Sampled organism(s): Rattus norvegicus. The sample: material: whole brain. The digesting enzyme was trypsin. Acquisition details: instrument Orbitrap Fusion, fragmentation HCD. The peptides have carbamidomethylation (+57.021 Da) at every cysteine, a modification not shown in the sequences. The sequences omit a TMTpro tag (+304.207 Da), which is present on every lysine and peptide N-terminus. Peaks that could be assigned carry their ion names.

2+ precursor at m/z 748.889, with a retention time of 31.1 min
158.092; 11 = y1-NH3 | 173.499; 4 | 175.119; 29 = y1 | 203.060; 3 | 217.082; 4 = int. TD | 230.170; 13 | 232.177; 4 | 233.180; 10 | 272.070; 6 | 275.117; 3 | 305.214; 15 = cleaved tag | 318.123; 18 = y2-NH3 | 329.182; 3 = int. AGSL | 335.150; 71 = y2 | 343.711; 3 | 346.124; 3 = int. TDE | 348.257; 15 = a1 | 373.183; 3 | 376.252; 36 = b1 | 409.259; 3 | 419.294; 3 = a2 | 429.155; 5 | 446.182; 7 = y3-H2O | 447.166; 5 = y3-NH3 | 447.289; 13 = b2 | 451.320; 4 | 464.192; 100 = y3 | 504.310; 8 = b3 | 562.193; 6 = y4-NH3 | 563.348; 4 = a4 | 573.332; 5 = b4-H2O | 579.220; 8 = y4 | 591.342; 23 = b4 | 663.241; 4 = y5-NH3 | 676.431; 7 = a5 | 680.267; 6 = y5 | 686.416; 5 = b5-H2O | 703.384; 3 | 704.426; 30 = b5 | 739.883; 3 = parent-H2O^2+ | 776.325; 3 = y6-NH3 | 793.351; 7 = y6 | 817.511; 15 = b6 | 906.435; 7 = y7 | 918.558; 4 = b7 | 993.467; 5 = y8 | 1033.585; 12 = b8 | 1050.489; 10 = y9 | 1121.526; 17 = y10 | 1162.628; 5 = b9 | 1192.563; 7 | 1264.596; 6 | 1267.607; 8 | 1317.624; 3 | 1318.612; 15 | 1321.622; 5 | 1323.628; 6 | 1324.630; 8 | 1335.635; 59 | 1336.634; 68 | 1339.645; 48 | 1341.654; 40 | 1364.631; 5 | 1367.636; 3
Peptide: AAGSLLTDECR, probability 0.99
Modified residues: only the fixed ones | Elemental formula: C55[13C]7H106N16[15N]2O22S | Intensity explained: 61% | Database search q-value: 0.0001 | Species: Rattus norvegicus | Observed mass: 1495.763 Da | Residues the ladder does not order: none